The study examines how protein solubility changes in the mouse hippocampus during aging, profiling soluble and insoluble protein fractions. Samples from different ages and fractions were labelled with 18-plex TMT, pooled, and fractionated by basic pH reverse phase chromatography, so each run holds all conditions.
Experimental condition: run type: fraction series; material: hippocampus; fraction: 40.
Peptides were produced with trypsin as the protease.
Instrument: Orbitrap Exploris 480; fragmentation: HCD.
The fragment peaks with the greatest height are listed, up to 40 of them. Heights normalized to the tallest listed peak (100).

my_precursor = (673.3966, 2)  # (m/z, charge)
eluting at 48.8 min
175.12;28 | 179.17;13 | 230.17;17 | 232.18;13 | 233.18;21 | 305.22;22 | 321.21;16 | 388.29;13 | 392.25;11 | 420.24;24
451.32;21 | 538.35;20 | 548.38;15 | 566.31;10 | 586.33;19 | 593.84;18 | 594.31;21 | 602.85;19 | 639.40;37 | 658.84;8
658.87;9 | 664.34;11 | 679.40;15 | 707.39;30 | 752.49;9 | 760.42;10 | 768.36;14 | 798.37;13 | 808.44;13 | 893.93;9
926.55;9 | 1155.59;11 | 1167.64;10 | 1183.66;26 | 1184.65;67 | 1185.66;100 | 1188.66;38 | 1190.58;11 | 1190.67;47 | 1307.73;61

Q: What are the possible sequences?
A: [TMTpro]-DSSITSK[TMTpro]
Match confidence: confident, 98%

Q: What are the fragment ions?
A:
tag ion	305.22
a1	392.25
b1	420.24
y1	451.32
y2	538.35
a3	566.31
b3	594.31
y3	639.40
a4	679.40
b4	707.39
y4	752.49
b5	808.44
y6	926.55

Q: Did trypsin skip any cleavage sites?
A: No site was missed.

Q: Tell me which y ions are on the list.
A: y1, y2, y3, y4 and y6.

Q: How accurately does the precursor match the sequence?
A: The calculated m/z comes out at 673.3946, for an error of +3.0 ppm.